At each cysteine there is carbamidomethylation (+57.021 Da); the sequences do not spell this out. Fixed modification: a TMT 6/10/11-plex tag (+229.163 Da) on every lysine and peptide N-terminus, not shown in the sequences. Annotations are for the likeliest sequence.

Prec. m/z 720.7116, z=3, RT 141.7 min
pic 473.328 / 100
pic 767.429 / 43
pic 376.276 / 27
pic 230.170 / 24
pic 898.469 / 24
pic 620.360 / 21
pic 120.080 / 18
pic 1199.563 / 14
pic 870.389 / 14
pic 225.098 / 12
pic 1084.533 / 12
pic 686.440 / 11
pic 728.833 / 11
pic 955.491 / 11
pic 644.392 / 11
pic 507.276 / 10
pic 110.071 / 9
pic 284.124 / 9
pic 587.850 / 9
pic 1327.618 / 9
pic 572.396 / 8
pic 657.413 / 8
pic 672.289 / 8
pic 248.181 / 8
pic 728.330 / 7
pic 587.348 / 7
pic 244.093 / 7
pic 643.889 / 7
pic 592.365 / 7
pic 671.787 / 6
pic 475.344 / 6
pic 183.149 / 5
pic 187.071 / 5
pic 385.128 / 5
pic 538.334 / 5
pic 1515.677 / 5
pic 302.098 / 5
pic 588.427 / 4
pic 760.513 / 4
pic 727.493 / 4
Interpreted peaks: y1 at 376.276, y2 at 473.328, y3 at 572.396, y4 at 686.440, b2 at 507.276, b3 at 620.360, b4 at 767.429, b5 at 898.469, b6 at 955.491, b7 at 1084.533, b8 at 1199.563, b9 at 1327.618, a3 at 592.365, int. GE at 187.071, int. DQ at 244.093, int. GED at 302.098, imm(F) at 120.080, cleaved tag at 230.170
Proposed sequence: YNLFMGEDQFNVPK (confident)
Modified residues: only the fixed ones | Formula: C94[13C]8H152N20[15N]2O27S | Precursor mass error: +0.1 ppm | Cleavages seen: 12 of 13 | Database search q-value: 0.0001 | From protein: Pantetheinase (VNN1, A0ABI7XC02) | Measured neutral mass: 2159.113 Da | Order taken from the database: Y1-N2

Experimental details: The sample was obtained from Felis catus. The protein sample was treated with trypsin for digestion. Instrument | Orbitrap Fusion Lumos.